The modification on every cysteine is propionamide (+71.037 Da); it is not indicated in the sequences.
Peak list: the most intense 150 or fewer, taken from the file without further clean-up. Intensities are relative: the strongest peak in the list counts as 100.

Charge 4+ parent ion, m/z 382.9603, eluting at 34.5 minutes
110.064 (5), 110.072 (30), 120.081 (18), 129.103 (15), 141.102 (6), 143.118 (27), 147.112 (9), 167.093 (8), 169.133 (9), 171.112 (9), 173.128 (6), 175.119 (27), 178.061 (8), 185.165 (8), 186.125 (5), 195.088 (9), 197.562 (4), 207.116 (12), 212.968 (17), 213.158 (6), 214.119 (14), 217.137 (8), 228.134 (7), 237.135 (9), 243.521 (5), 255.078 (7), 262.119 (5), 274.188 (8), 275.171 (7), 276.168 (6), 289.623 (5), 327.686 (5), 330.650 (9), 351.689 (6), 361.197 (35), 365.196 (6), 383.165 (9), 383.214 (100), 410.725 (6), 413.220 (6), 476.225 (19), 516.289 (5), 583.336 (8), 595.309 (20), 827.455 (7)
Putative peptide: GHGLISHMLAVHTR (prob. 99%)
Modified residues: none; Chemical formula: C66H109N23O17S; Monoisotopic mass: 1527.8093 Da; Mass error: +1.9 ppm; Explained intensity: 22%; Bonds covered: 7 of 13; Measured neutral mass: 1527.812 Da
Identified fragments: 175.119: y1; 276.168: y2; 413.220: y3; 207.116: y3^2+; 583.336: y5; 827.455: y7; 195.088: b2; 365.196: b4; 351.689: b7^2+; 167.093: a2; 110.072: imm(H)

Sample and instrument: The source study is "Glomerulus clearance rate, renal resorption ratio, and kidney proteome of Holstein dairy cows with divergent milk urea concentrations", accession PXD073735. Origin (species): Bos taurus. Conditions of this sample: strain: German Holstein; material: kidney cortex and medulla; medium: total mixed ration, 15% crude protein. The peptides result from digestion with trypsin. Analysis was carried out on Q Exactive HF.